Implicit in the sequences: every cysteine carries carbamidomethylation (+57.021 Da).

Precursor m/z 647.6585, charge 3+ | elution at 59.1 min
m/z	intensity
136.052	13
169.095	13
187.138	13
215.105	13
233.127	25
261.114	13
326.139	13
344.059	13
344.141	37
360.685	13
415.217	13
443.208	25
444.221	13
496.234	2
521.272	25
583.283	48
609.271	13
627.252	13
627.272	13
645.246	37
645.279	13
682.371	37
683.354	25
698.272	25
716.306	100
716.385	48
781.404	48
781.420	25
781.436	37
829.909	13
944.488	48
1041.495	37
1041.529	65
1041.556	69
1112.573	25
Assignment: [Delta:H(2)C(2)]-STEVSDALAPYVVSFSSR - 0.85
Calculated monoisotopic mass: 1939.9527 Da; Precursor mass error: +0.5 ppm; Explained intensity: 55%; Bond coverage: 12 of 17
Fragment ions:
int(AP): 169.095
b2: 215.105
b3-H2O: 326.139
b3: 344.141
a4: 415.217
b4: 443.208
y4: 496.234
y9++: 521.272
y5: 583.283
b6-H2O: 627.272
b6: 645.279
y6: 682.371
b7-H2O: 698.272
b7: 716.306
y7: 781.420
y8: 944.488
y9: 1041.529
y10: 1112.573

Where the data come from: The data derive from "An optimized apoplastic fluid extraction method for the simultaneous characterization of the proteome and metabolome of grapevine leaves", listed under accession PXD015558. The sample under study is from Vitis vinifera. The sample: material: leaf apoplastic fluid; extract: apoplastic proteins, methanol/ammonium acetate precipitated, in-gel trypsin digest. The enzyme used for digestion was trypsin. Spectrometer: TripleTOF 6600.